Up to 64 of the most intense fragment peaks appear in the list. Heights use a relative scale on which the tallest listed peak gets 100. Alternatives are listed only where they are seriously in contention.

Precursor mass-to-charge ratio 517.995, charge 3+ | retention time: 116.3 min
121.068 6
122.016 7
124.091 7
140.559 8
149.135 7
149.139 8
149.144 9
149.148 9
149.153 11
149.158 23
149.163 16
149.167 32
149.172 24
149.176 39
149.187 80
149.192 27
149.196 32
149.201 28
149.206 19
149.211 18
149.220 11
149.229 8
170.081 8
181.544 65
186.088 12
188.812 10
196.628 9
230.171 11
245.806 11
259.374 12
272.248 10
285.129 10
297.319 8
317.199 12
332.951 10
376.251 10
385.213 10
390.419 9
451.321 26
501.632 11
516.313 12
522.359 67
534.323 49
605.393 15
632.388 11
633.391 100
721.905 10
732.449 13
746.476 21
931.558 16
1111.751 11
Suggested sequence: [+304.2071]-AGTVIANVAK[+304.2071]
Estimated confidence: almost certain
Runners-up: none in contention
Calculated mass: 1550.9641 Da; Matched intensity: 31%; Bond coverage: 7 of 9; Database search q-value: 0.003; Source protein: Protocadherin-19 (Pcdh19, Q80TF3); Residues: 35-44; Precursor neutral mass: 1550.963 Da
Ions assigned:
* 451.32 = y1
* 522.36 = y2
* 376.25 = b1
* 534.32 = b3
* 633.39 = b4
* 746.48 = b5
* 931.56 = b7
* 516.31 = b3-H2O
* 605.39 = a4

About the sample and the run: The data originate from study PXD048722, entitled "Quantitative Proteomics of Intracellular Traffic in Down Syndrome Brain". Sample: Mus musculus. Recorded for this sample: strain: Ts65Dn x B6C3F1 offspring; material: cerebral cortex synaptic fraction; extract: Triton-insoluble synaptic fraction. Proteolytic enzyme: trypsin. The mass spectrometer used for acquisition was Orbitrap Fusion.